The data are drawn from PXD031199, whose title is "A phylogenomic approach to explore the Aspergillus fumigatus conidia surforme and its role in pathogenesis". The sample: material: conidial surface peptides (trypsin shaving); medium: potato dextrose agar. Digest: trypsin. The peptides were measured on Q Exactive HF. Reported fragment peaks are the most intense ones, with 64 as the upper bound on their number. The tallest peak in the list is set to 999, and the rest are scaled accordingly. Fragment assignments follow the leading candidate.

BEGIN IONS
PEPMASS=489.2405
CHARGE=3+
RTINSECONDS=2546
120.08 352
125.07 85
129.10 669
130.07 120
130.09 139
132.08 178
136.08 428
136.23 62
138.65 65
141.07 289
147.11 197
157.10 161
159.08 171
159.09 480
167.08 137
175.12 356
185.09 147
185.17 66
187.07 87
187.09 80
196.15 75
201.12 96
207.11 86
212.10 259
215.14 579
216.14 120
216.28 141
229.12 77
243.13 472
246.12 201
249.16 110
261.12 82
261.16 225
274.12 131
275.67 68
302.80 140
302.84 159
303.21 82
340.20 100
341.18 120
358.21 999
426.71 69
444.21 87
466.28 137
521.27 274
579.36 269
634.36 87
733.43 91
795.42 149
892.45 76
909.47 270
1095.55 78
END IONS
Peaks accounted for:
immonium Y	136.08
a2	159.08
immonium W	159.09
y1	175.12
b2	187.07
y2	303.21
int NTDL	444.21
y3	466.28
y4	579.36
y7-17	892.45
y7	909.47
y8	1095.55
Peptide candidates:
1. ADPSWNTDLYKR: 99%
PTMs: none
Calculated monoisotopic mass: 1464.6997 Da
Mass error: -0.0 ppm
Share of listed intensity explained: 25%
Order not shown by the fragments: A1-D2, P3-S4, N6-D8